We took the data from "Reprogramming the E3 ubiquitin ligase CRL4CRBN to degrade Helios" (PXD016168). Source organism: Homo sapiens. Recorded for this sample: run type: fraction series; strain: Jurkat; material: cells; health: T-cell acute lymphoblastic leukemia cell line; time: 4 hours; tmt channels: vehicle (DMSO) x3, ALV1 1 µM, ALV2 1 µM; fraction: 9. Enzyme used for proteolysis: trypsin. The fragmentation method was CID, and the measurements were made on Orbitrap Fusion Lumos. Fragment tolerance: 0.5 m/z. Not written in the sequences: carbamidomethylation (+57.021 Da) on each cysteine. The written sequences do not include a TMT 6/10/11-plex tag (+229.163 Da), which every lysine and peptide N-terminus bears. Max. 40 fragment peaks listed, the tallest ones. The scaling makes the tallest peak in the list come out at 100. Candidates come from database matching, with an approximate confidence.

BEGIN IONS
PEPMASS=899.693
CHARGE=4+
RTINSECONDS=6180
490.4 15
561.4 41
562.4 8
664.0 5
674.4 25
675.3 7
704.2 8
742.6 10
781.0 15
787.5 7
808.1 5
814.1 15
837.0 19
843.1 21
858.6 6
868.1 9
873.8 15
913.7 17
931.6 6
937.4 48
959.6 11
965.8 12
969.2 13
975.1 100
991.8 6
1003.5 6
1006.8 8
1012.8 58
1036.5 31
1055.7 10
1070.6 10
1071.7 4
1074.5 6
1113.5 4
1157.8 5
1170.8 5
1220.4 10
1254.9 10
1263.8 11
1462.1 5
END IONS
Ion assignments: y2 +NK at 490.4 | y3 +A at 561.4 | y4 +I at 674.4 | y5 +L at 787.5 | y6 +A at 858.6 | y8 +PD at 1070.6 | y9 +S at 1157.8 | b7 at 959.6 | b10(2+) +EHT at 664.0 | b15(2+) at 991.8 | b17(3+) +QN(deam) at 742.6 | b18(2+) +D at 1170.8 | b18(3+) at 781.0 | b19(2+) +V at 1220.4 | b19(3+) at 814.1 | b20(2+) +S at 1263.8 | b22(3+) +PD at 913.7 | b23(3+) +A at 937.4 | b24(3+) +L at 975.1 | b25(3+) +I at 1012.8 | b26(3+) +A at 1036.5 | y20(3+) or b20-H2O(3+) at 837.0 | b13(2+) or b20(3+) at 843.1 | y17(2+) or b16(2+) at 1055.7 | y20(2+) or b20-H2O(2+) at 1254.9 | y3 iso1 at 562.4 | y4 iso1 at 675.3 | y8 iso1 at 1071.7
Rank 1: TALLESDEHTCPTCHQN(deam)DVSPDALIANK
Est. probability: 0.70
Also possible: TALLESDEHTCPTCHQ(deam)NDVSPDALIANK [0.20]
These differ only in where the modification sits.
Protein: E3 ubiquitin-protein ligase RBBP6 (RBBP6, Q7Z6E9)
Location: 286-313
Species: Homo sapiens
Observed mass: 3594.743 Da